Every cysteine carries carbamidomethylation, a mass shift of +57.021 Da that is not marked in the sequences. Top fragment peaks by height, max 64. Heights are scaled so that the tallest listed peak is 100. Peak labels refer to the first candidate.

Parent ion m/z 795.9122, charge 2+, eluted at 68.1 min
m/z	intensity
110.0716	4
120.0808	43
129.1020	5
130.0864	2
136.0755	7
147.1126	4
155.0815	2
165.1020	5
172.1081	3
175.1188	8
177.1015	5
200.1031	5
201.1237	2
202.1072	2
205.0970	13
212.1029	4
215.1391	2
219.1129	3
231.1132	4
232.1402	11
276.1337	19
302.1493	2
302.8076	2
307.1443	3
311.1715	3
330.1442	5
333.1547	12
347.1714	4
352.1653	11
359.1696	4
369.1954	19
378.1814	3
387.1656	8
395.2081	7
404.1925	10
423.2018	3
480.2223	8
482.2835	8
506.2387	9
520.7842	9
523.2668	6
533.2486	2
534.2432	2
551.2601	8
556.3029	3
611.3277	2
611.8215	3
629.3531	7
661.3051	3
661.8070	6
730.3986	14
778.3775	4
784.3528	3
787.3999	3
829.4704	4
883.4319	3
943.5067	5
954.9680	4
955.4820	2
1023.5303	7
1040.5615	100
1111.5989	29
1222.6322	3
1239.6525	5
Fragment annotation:
- 175.12: y1
- 232.14: y2
- 369.20: y3
- 482.28: y4
- 629.35: y5
- 730.40: y6
- 829.47: y7
- 943.51: y8
- 1040.56: y9
- 520.78: y9(2+)
- 1111.60: y10
- 556.30: y10(2+)
- 1239.65: y11
- 205.10: b2
- 352.17: b3
- 480.22: b4
- 551.26: b5
- 1222.63: b11
- 1023.53: y9-17
- 611.33: y11-18(2+)
- 611.82: y11-17(2+)
- 533.25: b5-18
- 177.10: a2
- 523.27: a5
- 787.40: precursor-17(2+)
- 172.11: internal QA-28
- 200.10: internal QA
- 201.12: internal VT
- 212.10: internal PN
- 276.13: internal FQ
- 311.17: internal PNV
- 333.15: internal GFQ
- 347.17: internal FQA
- 404.19: internal GFQA
- 110.07: imm(H)
- 120.08: imm(F)
Shortlist:
* FGFQAPNVTFLHGR (near certain, 99%)
Mods: none
Theoretical neutral mass: 1589.8103 Da
Bonds covered: 12 of 13
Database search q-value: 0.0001
From protein: Arsenite methyltransferase (As3mt, Q91WU5)
Neutral mass: 1589.810 Da
Stretches of unproven order: F1-G2

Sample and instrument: Derived from Mus musculus. Peptides were generated by digestion with trypsin. Ion dissociation was performed by HCD.